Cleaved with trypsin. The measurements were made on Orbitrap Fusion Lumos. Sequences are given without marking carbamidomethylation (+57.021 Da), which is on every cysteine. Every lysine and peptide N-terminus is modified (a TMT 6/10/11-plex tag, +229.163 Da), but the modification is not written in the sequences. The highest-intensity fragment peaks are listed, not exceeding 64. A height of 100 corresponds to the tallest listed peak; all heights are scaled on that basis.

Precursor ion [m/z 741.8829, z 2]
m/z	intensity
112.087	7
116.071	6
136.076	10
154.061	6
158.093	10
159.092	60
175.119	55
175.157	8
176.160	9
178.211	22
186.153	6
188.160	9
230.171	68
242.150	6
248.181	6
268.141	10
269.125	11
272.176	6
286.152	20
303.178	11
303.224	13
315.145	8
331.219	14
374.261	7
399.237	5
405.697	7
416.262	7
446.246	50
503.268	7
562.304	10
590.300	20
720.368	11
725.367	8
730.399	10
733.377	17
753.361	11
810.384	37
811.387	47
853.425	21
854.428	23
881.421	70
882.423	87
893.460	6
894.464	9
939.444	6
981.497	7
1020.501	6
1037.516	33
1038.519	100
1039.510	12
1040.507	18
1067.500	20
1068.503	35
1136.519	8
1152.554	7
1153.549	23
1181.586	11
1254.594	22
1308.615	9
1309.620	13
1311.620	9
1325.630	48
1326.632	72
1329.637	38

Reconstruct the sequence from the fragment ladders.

The precursor sits at m/z 741.8829 with charge 2+, so the neutral mass is 1481.751 Da.

y series (read from the C-terminus; start 19.018, water plus a proton):
y1 175.119: +156.101 = R
y2 303.178: +128.059 = Q
y3 416.262: +113.084 = L/I
y ion 730.399: +314.137 = a gap, perhaps Q + W
y ion 893.460: +163.061 = Y
y ion 1037.516: +144.056 = a gap, perhaps G + S
y ion 1152.554: +115.038 = D
From: last y ion; to: whole peptide (MH+); difference: 330.20 = T with the terminal +229.16

From the N-terminus, the b series, with one proton (1.007) as its origin:
b1 331.219: +330.212 = T with the terminal +229.16
b2 446.246: +115.027 = D
b3 503.268: +57.022 = G
b4 590.300: +87.032 = S
b5 753.361: +163.061 = Y
b6 810.384: +57.023 = G
b7 881.421: +71.037 = A
b8 1067.500: +186.079 = W
Last b ion to whole peptide (MH+, less water): 397.25 = residues not identified by this step

It matches TDGSYGAWIQR, which is 1481.747 Da by calculation. The steps do not tell L from I, so the letters chosen there are not shown by the ladders.

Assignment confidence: 99%
Annotated peaks: 175.12 y1, 303.18 y2, 416.26 y3, 730.40 y6, 893.46 y7, 1037.52 y9, 1152.55 y10, 331.22 b1, 446.25 b2, 503.27 b3, 590.30 b4, 753.36 b5, 810.38 b6, 881.42 b7, 1067.50 b8, 158.09 y1-NH3, 286.15 y2-NH3, 399.24 y3-NH3, 303.22 a1, 562.30 a4, 725.37 a5, 853.43 a7, 1039.51 a8, 315.15 int(GAW), 112.09 immonium R-NH3, 136.08 immonium Y, 159.09 immonium W, 230.17 intact tag